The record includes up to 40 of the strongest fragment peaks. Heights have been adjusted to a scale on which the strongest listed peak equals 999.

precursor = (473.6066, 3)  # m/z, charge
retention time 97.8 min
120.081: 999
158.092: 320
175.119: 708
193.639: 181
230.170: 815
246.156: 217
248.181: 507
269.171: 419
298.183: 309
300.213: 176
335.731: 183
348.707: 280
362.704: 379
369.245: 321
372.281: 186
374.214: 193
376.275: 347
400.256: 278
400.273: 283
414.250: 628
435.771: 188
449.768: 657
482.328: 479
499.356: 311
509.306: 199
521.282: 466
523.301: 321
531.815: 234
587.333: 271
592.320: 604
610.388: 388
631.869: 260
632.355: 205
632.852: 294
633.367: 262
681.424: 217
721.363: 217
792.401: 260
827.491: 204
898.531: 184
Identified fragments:
y1: 175.119
y2: 246.156
y3: 374.214
y4: 521.282
y5: 592.320
y6: 721.363
y7: 792.401
b1(2+): 193.639
b2: 499.356
b5: 827.491
b5(2+): 414.250
b6: 898.531
b6(2+): 449.768
b7(2+): 523.301
b8(2+): 587.333
y1-NH3: 158.092
b2-NH3: 482.328
b3-NH3: 610.388
b4-NH3: 681.424
imm F: 120.081
whole tag: 230.170
Call: [TMT6plex]-RLQAEAFQAR
Posterior probability: 0.99
Calculated mass: 1417.7993 Da
Precursor error: -0.9 ppm
Cleavages seen: 9 of 9
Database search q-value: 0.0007
Neutral mass: 1417.798 Da
Specificity: one end was not made by the enzyme

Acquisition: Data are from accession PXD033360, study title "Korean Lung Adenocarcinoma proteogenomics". Organism(s): Homo sapiens. Experimental condition: material: lung tissue; clinical group: never-smoker lung adenocarcinoma without EGFR or ALK alteration; extract: tryptic peptides, high-pH reversed-phase fraction, global proteome; fraction: 19. Proteins were proteolysed with trypsin. MS/MS on Q Exactive, fragmentation by HCD.